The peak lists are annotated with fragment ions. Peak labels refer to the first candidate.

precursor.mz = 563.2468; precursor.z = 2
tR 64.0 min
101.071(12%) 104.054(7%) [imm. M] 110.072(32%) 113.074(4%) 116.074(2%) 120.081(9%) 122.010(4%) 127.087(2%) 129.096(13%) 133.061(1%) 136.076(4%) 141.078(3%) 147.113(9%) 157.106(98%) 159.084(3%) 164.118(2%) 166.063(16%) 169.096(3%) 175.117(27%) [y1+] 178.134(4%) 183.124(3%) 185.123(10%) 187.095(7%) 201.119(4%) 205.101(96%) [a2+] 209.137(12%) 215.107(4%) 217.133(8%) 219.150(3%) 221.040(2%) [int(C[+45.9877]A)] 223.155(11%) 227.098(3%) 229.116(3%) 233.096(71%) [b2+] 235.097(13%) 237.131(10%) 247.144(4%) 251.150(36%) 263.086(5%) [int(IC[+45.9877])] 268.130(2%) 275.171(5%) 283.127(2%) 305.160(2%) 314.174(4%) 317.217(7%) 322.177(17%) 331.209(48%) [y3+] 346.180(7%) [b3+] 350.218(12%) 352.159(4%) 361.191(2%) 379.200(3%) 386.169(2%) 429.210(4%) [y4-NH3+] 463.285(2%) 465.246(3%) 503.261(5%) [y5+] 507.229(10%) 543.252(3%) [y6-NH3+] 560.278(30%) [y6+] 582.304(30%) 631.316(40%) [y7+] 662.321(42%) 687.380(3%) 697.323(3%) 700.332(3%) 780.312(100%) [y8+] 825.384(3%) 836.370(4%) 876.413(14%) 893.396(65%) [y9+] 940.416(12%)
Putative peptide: TMIC[+45.9877]AGGDGVR
Probability correct: 0.99
PTMs: methylthio (MMTS) blocking on C4; Share of listed intensity explained: 48%; Bond coverage: 7 of 10; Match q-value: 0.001; Protein: pancreatic elastase (CELA1, A0A1D5PGJ4); Position in protein: 197-207; Organism: Gallus gallus; Cleavage: one end was not made by the enzyme

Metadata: The origin of the sample is Gallus gallus. The peptides come from proteins digested with trypsin. Instrument | Q Exactive.